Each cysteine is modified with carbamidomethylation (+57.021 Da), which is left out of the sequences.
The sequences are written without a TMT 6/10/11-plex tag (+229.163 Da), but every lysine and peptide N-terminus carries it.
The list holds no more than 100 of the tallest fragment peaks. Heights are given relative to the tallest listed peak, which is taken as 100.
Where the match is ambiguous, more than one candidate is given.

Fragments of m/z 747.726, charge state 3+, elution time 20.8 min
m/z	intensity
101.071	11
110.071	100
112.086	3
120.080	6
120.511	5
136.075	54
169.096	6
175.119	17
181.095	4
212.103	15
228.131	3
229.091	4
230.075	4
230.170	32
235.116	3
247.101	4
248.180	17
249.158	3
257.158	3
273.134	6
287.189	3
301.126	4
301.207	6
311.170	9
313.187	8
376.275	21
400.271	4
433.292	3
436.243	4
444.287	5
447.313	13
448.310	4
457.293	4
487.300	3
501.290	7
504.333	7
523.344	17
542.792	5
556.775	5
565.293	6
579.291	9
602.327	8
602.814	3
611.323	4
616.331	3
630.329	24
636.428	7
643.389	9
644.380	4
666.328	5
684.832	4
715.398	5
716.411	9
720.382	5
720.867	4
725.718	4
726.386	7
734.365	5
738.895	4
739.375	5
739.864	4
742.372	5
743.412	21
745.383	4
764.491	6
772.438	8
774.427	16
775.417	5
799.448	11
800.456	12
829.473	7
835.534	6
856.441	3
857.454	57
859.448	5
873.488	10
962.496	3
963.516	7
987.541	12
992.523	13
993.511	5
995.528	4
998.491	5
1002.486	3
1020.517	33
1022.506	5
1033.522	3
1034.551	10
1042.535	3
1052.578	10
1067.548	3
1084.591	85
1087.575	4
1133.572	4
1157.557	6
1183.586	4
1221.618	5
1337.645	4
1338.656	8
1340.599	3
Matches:
1. AAEELNYHPNVMAQGLVR (prob. 99%)
PTMs: only the fixed ones
Elemental formula: C95[13C]4H158N27[15N]O29S
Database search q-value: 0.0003
Assignments:
  175.119 y(1)
  444.287 y(4)
  643.389 y(6)
  774.427 y(7)
  873.488 y(8)
  987.541 y(9)
  1084.591 y(10)
  542.792 y(10)++
  611.323 y(11)++
  301.207 b(1)
  501.290 b(3)
  630.329 b(4)
  743.412 b(5)
  857.454 b(6)
  1020.517 b(7)
  1157.557 b(8)
  579.291 b(8)++
  684.832 b(10)++
  734.365 b(11)++
  257.158 y(2)-NH3
  1067.548 y(10)-NH3
  602.814 y(11)-NH3++
  992.523 a(7)
  212.103 int(PN)
  235.116 int(HP)
  311.170 int(PNV)
  101.071 Q immonium
  110.071 H immonium
  112.086 R-NH3 immonium
  136.075 Y immonium
  230.170 whole tag

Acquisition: Sampled organism(s): Qipengyuania flava. Sample conditions: strain: 21-3; genome: CP032228; material: cells; genotype: wild type; medium: 2216E marine broth in artificial seawater. Digestion was done with trypsin. Run on Q Exactive Plus, fragmented with HCD.